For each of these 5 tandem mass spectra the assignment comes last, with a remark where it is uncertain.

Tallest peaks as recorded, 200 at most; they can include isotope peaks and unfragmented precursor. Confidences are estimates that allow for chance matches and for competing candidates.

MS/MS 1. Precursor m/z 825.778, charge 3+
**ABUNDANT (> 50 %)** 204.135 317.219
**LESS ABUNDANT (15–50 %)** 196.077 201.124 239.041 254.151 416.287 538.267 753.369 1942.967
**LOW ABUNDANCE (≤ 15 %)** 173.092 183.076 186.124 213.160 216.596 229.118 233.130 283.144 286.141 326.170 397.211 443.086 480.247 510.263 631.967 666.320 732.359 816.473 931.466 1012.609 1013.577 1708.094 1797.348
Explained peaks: y2 = 204.135 | y3 = 317.219 | y4 = 416.287 | y8 = 816.473 | y10 = 1012.609 | b2 = 173.092 | b5 = 538.267 | b6 = 666.320 | b13^2 = 732.359 | y2-H2O = 186.124 | b3-H2O = 254.151 | b18-H2O = 1942.967 | internal-TV = 201.124 | internal-VL = 213.160 | internal-VE = 229.118 | internal-PVE = 326.170 | internal-PVEA = 397.211
Leading candidate: ATVEHQENRPSLTPVEATVVLGK - probable
Elemental formula: C107H179N31O36; Monoisotopic mass: 2474.3129 Da; Explained intensity: 69%; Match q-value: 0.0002; Protein match: [Pyruvate dehydrogenase (acetyl-transferring)] kinase isozyme 4, mitochondrial (Pdk4, O70571); Residues: 262-284; Species: Mus musculus; Neutral mass: 2474.312 Da

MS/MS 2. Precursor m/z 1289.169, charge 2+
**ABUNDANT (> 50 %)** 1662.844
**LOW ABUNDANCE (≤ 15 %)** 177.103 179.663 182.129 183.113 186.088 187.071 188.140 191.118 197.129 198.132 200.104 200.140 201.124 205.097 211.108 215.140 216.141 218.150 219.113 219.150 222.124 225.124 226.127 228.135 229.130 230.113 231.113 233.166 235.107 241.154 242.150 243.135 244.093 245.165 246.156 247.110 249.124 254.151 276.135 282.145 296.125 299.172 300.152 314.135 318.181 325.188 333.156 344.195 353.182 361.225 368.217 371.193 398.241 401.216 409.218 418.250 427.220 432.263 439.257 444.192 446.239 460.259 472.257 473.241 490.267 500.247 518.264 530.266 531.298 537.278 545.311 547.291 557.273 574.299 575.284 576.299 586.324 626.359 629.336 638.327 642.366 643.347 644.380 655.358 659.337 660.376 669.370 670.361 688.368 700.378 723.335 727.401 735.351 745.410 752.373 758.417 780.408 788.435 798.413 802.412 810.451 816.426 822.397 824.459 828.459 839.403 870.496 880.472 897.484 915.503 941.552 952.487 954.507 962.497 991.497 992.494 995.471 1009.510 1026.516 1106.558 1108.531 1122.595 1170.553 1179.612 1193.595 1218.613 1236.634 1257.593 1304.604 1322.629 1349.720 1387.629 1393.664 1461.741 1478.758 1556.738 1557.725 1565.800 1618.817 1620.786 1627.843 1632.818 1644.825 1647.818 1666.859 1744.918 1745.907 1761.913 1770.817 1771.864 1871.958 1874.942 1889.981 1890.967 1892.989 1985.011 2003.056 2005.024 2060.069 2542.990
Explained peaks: y2 = 246.156 | y3 = 409.218 | y4 = 537.278 | y5 = 638.327 | y6 = 752.373 | y7 = 839.403 | y8 = 952.487 | y9 = 1009.510 | y10 = 1122.595 | y11 = 1179.612 | y12 = 1236.634 | y13 = 1349.720 | y14 = 1478.758 | y15 = 1565.800 | y16 = 1662.844 | y17 = 1761.913 | y18 = 1889.981 | y19 = 2003.056 | y20 = 2060.069 | b2 = 243.135 | b3 = 300.152 | b4 = 371.193 | b5 = 518.264 | b6 = 575.284 | b7 = 688.368 | b8 = 816.426 | b9 = 915.503 | y2-NH3 = 229.130 | y6-NH3 = 735.351 | y9-H2O = 991.497 | y12-H2O = 1218.613 | y14-NH3 = 1461.741 | y16-H2O = 1644.825 | y18-H2O = 1871.958 | b2-H2O = 225.124 | b3-H2O = 282.145 | b4-H2O = 353.182 | b5-H2O = 500.247 | b6-H2O = 557.273 | b7-H2O = 670.361 | b8-H2O = 798.413 | b9-H2O = 897.484 | a2 = 215.140 | a5 = 490.267 | a6 = 547.291 | a7 = 660.376 | a8 = 788.435 | internal-FG-CO = 177.103 | internal-LS-H2O = 183.113 | internal-AF-CO = 191.118 | internal-VP = 197.129 | internal-QV-CO = 200.140 | internal-LS = 201.124 | internal-FG = 205.097 | internal-AF = 219.113 | internal-QV = 228.135 | internal-TQ = 230.113 | internal-YA = 235.107 | internal-LQ = 242.150 | internal-GAF = 276.135 | internal-PSE-H2O = 296.125 | internal-GLQ = 299.172 | internal-PSE = 314.135 | internal-FGL = 318.181 | internal-QVP = 325.188 | internal-GAFG = 333.156 | internal-GLQV = 398.241 | internal-PSEL = 427.220 | internal-FGLQ = 446.239 | internal-VP M+1 = 198.132 | a2 M+1 = 216.141 | b2-H2O M+1 = 226.127
Leading candidate: ELGAFGLQVPSELGGLGLSNTQYAR - secure
Elemental formula: C114H181N31O37; Monoisotopic mass: 2576.3235 Da; Explained intensity: 80%; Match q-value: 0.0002; Protein match: Very long-chain specific acyl-CoA dehydrogenase, mitochondrial (Acadvl, P50544); Residues: 139-163; Species: Mus musculus; Neutral mass: 2576.323 Da

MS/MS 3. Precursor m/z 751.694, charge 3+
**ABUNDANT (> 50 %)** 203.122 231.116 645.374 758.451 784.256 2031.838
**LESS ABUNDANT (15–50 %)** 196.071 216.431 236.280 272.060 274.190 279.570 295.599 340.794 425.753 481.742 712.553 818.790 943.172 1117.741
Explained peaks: y5 = 645.374 | y6 = 758.451 | b2 = 231.116 | a2 = 203.122
Leading candidate: VMVATQQEM[+15.9949]M[+15.9949]DAQLTLQQR - uncertain
Neutral mass: 2252.060 Da

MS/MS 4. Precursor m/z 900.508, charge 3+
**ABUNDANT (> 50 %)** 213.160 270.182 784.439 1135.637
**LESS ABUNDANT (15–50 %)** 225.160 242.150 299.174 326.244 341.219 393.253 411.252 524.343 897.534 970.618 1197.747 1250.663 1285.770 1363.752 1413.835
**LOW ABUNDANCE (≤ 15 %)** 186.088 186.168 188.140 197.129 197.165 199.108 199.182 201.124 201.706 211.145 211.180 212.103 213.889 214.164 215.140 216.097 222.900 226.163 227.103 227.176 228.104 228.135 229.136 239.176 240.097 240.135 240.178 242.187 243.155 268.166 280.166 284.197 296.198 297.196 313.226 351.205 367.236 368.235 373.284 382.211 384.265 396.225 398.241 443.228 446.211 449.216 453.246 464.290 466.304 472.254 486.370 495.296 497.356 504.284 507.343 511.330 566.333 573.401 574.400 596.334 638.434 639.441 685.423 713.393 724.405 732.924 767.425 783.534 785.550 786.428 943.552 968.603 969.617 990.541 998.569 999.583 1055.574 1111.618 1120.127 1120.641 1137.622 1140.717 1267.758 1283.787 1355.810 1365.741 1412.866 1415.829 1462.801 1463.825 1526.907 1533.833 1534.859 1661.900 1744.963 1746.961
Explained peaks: y3 = 411.252 | y6 = 784.439 | y7 = 897.534 | y8 = 998.569 | y9 = 1135.637 | y10 = 1250.663 | y11 = 1363.752 | y12 = 1462.801 | y13 = 1533.833 | y13^2 = 767.425 | y14 = 1661.900 | b2 = 213.160 | b3 = 326.244 | b6 = 511.330 | internal-AGG = 186.088 | internal-GGP = 212.103 | internal-LAG = 242.150 | internal-GPL = 268.166 | internal-VLA = 284.197 | internal-QAV = 299.174 | internal-VLAG = 341.219 | b2 M+1 = 214.164 | internal-LAG M+1 = 243.155
Leading candidate: LVLAGGPLGIM[+15.9949]QAVLDHTIPYLHVR - secure
Elemental formula: C124H203N33O32S; Monoisotopic mass: 2698.4993 Da; Explained intensity: 47%; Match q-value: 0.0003; Protein match: Isovaleryl-CoA dehydrogenase, mitochondrial (Ivd, Q9JHI5); Residues: 286-310; Species: Mus musculus; Neutral mass: 2698.502 Da

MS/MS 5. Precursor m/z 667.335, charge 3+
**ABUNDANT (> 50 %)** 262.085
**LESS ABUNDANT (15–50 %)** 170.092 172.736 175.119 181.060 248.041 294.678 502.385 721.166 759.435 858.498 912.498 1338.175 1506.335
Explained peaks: y1 = 175.119 | y6 = 759.435 | y7 = 858.498 | b2 = 262.085
Leading candidate: NM[+15.9949]IGQDSDKHVQITIER - probable
Elemental formula: C82H138N26O30S; Monoisotopic mass: 1998.9793 Da; Explained intensity: 42%; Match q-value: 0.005; Protein match: von Willebrand factor A domain-containing protein 8 (Vwa8, Q8CC88); Residues: 1526-1542; Species: Mus musculus; Neutral mass: 1998.983 Da

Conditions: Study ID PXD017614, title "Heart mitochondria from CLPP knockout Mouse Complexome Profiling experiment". This one is from Mus musculus. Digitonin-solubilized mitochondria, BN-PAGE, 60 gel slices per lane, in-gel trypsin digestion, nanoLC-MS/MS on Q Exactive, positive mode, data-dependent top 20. Enzyme: trypsin. Recorded on Q Exactive. Note that fragments of known charge are reported as if singly charged.